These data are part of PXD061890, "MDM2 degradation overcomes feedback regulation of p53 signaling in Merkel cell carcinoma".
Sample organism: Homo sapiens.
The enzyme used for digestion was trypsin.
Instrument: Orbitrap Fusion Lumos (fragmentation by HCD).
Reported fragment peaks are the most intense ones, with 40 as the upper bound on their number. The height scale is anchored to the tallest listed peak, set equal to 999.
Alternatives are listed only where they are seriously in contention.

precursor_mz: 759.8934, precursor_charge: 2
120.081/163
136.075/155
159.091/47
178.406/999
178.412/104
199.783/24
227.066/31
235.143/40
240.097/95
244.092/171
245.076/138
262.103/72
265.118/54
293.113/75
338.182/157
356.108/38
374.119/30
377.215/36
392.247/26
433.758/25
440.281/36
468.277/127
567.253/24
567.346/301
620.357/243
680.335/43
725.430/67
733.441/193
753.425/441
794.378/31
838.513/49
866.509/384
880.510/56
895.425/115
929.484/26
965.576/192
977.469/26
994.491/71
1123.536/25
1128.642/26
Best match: (tmtpro)-YVWLVYEQD - 0.99
Modified residues: a TMTpro tag on the N-terminus
Elemental formula: C67[13C]7H104N12[15N]2O20
Calculated mass: 1517.7727 Da
Precursor error: -0.3 ppm
Matched intensity: 48%
Backbone bonds with an ion: 7 of 8
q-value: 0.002
From protein: Phosphatidylethanolamine-binding protein 1 (PEBP1, P30086)
Organism: Homo sapiens
Neutral mass: 1517.772 Da
Order taken from the database: Q8-D9
Interpreted peaks:
120.081/163 <unknown>
136.075/155 <imm Y>
159.091/47 <imm W>
178.406/999 <unknown>
178.412/104 <unknown>
199.783/24 <unknown>
227.066/31 <unknown>
235.143/40 <unknown>
240.097/95 <unknown>
244.092/171 <y2-H2O>
245.076/138 <y2-NH3>
262.103/72 <y2>
265.118/54 <internal-YE-CO>
293.113/75 <internal-YE>
338.182/157 <unknown>
356.108/38 <unknown>
374.119/30 <y3-NH3>
377.215/36 <unknown>
392.247/26 <unknown>
433.758/25 <unknown>
440.281/36 <a1>
468.277/127 <b1>
567.253/24 <unknown>
567.346/301 <b2>
620.357/243 <unknown>
680.335/43 <unknown>
725.430/67 <a3>
733.441/193 <unknown>
753.425/441 <b3>
794.378/31 <unknown>
838.513/49 <a4>
866.509/384 <b4>
880.510/56 <unknown>
895.425/115 <unknown>
929.484/26 <unknown>
965.576/192 <b5>
977.469/26 <unknown>
994.491/71 <unknown>
1123.536/25 <unknown>
1128.642/26 <b6>